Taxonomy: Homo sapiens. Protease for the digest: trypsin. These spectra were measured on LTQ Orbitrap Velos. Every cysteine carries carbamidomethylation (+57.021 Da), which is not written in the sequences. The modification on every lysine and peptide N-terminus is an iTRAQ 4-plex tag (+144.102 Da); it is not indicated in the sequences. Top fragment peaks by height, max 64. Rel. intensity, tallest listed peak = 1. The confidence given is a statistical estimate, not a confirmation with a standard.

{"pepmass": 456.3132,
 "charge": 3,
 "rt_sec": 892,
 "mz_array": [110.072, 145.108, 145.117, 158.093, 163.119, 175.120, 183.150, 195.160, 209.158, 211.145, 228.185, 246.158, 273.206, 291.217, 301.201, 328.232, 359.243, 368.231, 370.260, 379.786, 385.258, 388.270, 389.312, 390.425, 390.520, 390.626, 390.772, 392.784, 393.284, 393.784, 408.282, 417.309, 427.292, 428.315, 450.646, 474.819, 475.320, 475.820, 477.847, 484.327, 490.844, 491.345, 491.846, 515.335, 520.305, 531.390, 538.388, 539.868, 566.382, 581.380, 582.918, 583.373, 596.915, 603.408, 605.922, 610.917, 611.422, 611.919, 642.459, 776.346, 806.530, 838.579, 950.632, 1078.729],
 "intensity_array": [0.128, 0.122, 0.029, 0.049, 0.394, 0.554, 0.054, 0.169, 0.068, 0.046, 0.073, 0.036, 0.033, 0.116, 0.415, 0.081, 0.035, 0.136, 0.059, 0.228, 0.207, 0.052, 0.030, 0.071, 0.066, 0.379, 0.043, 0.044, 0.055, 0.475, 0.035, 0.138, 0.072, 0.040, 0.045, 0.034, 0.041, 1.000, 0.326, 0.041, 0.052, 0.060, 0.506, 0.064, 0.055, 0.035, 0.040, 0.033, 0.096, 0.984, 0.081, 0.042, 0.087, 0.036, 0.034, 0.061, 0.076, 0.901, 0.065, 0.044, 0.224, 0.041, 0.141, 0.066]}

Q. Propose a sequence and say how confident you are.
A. {"KPKPVPLR": 0.99}

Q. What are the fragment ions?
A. [(475.820, "y7++"), (581.380, "y5"), (175.120, "y1"), (491.846, "b5++"), (393.784, "b3++"), (385.258, "y3"), (950.632, "y7"), (417.309, "b1"), (368.231, "y3-NH3"), (145.108, "intact tag"), (566.382, "PKPV internal"), (596.915, "b7++"), (427.292, "y6++"), (209.158, "b1++"), (370.260, "PK internal"), (183.150, "PL-CO internal"), (158.093, "y1-NH3"), (211.145, "PL internal"), (484.327, "y4"), (389.312, "a1")]

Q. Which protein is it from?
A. Transforming acidic coiled-coil-containing protein 1 (TACC1, O75410), residues 232 to 239.

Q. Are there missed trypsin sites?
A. The peptide contains none.

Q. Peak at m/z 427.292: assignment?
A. At m/z 427.292 the ion is y6++, which denotes the last 6 residues (KPVPLR), charge 2+.